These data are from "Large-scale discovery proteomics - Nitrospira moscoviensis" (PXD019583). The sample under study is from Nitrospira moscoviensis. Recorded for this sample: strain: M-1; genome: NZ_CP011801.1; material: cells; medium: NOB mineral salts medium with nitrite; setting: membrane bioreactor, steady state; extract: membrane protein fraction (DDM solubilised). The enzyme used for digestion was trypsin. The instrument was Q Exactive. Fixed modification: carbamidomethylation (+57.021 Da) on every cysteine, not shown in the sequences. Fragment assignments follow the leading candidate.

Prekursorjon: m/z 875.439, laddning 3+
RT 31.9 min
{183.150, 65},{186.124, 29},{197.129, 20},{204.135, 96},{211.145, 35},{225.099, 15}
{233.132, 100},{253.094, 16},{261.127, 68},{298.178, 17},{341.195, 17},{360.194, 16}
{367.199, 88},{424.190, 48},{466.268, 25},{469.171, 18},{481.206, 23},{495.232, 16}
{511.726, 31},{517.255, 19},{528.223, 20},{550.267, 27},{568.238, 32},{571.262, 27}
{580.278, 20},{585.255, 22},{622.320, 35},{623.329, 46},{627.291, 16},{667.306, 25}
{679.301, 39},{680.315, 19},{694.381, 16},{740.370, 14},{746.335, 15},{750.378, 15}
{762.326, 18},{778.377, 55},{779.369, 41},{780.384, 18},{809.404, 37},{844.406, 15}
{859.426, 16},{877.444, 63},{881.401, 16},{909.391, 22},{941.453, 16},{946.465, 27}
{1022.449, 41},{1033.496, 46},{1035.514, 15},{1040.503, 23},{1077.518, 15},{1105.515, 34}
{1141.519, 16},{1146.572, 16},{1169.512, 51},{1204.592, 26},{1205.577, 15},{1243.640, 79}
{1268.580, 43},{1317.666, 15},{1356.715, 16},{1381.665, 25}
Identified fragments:
204.135 → y(2)+ +GK
367.199 → y(3)+ +Y
466.268 → y(4)+ +V
694.381 → y(6)+ +EV
809.404 → y(7)+ +D
946.465 → y(8)+ +H
1033.496 → y(9)+ +S
517.255 → y(9)++
1146.572 → y(10)+ +L
1243.640 → y(11)+ +P
622.320 → y(11)++
1356.715 → y(12)+ +L
261.127 → b(2)+ +M(+15.99)L
424.190 → b(3)+ +Y
495.232 → b(4)+ +A
779.369 → b(6)+ +FH
1022.449 → b(8)+ +EN
511.726 → b(8)++
1169.512 → b(9)+ +F
585.255 → b(9)++
1268.580 → b(10)+ +V
1381.665 → b(11)+ +L
186.124 → y(2)-H2O+
197.129 → b(2)-CH4SO+
360.194 → b(3)-CH4SO+
844.406 → b(7)-CH4SO+
1105.515 → b(9)-CH4SO+
1317.666 → b(11)-CH4SO+
233.132 → a(2)+
1141.519 → a(9)+
183.150 → internal LP-CO
211.145 → internal LP
225.099 → internal SH
253.094 → internal HD
298.178 → internal PLS
469.171 → internal SHDE
481.206 → internal HDEV
528.223 → internal FHEN
550.267 → internal PLSHD
ID: M(+15.99)LYAFHENFVLPLSHDEVVYGK - 99%
Molecular formula: C123H178N28O34S | Monoisotopic mass: 2623.2781 Da | Backbone bonds with an ion: 16 of 21 | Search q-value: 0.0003 | Protein match: 1,4-alpha-glucan branching enzyme GlgB (glgB, A0A0K2GH17) | Residues: 428-449 | Taxon: Nitrospira moscoviensis | Neutral mass: 2623.295 Da | Residues the ladder does not order: M1-L2, F5-H6, E7-N8, E17-V18, G21-K22